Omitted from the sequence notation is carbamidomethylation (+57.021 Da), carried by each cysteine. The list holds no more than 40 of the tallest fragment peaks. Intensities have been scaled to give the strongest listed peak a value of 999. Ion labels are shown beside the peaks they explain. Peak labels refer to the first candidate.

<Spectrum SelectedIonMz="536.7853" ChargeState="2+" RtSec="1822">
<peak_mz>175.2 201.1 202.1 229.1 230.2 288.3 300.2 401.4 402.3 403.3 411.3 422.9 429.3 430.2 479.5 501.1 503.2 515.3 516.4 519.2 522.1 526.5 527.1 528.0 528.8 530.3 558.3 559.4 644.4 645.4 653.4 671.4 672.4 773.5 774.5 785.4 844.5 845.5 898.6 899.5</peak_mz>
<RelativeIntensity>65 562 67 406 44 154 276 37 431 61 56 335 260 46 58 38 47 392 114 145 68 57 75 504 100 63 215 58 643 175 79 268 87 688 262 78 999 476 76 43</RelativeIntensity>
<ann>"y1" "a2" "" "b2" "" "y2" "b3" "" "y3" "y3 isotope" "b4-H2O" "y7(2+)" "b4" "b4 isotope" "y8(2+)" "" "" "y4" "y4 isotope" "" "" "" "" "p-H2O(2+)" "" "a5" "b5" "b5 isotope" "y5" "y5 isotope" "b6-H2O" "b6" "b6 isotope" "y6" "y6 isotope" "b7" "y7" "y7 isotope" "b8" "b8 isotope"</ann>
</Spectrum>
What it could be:
* DLAEELNLR	high, 99%
Modified residues: none; Molecular formula: C45H77N13O17; Theoretical neutral mass: 1071.5560 Da; Error: +0.0 ppm; Explained intensity: 92%; Bonds covered: 8 of 8; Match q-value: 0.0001; Source protein: AAA family ATPase (B2M23_08370, A0AAC9QU19); Location: 174-182; Taxon: Eubacterium limosum; Neutral mass: 1071.556 Da

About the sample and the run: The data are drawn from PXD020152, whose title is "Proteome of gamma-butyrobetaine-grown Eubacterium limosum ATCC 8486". The origin of the sample is Eubacterium limosum. Proteins were digested with trypsin. Instrument of acquisition: Orbitrap Fusion. Fragment tolerance: 0.5 m/z.